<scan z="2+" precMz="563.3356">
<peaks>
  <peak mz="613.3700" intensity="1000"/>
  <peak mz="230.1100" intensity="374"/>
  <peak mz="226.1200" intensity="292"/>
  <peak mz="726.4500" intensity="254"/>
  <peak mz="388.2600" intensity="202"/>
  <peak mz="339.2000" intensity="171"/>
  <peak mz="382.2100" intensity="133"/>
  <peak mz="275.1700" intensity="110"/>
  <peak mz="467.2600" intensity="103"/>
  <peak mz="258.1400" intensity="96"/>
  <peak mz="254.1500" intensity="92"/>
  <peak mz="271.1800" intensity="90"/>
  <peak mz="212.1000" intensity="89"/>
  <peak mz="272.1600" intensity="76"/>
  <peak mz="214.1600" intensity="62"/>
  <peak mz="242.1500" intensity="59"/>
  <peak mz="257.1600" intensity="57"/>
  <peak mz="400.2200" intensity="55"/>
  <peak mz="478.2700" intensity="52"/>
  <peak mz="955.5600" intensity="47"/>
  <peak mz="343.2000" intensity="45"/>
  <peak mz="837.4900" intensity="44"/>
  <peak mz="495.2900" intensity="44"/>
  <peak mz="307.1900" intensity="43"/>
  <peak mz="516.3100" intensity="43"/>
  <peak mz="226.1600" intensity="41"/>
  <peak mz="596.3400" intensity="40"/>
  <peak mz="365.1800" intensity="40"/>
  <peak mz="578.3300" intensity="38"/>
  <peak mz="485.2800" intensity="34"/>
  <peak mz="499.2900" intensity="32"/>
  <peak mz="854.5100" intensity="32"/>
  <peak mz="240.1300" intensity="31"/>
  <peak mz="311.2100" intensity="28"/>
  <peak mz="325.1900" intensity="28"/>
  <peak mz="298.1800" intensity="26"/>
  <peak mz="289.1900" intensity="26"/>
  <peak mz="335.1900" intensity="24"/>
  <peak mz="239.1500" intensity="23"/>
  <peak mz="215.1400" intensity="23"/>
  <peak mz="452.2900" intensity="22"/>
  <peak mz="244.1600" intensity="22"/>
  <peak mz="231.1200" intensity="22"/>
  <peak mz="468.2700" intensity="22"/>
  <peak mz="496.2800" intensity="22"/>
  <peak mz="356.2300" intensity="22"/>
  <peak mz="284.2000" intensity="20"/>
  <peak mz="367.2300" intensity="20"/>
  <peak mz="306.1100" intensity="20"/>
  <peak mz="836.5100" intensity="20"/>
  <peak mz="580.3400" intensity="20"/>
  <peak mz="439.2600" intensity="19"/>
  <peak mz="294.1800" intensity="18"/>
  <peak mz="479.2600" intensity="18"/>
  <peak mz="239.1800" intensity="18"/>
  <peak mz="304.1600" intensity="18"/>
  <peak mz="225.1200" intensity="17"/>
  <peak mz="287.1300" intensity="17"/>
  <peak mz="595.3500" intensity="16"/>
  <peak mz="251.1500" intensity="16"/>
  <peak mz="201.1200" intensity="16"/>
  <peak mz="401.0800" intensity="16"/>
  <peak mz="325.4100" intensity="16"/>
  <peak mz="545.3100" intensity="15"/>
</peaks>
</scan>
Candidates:
1) GLTQIPQIQK [near certain]
Modifications: none | Theoretical neutral mass: 1124.6554 Da | Precursor mass error: +1.1 ppm | Bonds covered: 7 of 9 | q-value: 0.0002 | Species: Rattus norvegicus | Peptide ends: one end was not made by the enzyme
Matched peaks:
- y(2)+, 275.17
- y(3)+, 388.26
- y(4)+, 516.31
- y(5)+, 613.37
- y(5)++, 307.19
- y(6)+, 726.45
- y(7)+, 854.51
- y(8)+, 955.56
- b(3)+, 272.16
- b(4)+, 400.22
- y(2)-H2O+, 257.16
- y(2)-NH3+, 258.14
- y(4)-NH3+, 499.29
- y(5)-NH3+, 596.34
- y(7)-NH3+, 837.49
- b(3)-H2O+, 254.15
- b(4)-H2O+, 382.21
- b(5)-H2O+, 495.29
- b(5)-NH3+, 496.28
- int(LT), 215.14
- int(PQ), 226.12
- int(QI), 242.15
- int(LTQ-H2O), 325.19
- int(LTQ), 343.20
- int(IPQI), 452.29
- int(QIPQ), 467.26

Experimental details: The biological material was derived from Rattus norvegicus. The study compares the hepatotoxicity of 3-n-butylphthalide and its major metabolites in primary human and rat hepatocytes, and maps covalent protein adducts formed by the reactive metabolite 3-OH-NBP. It also tests whether glutathione or N-acetylcysteine reduces these adducts. The single deposited run appears to be a control sample from rat hepatocytes. Proteins were subjected to digestion with trypsin. Instrument used: Q Exactive HF-X.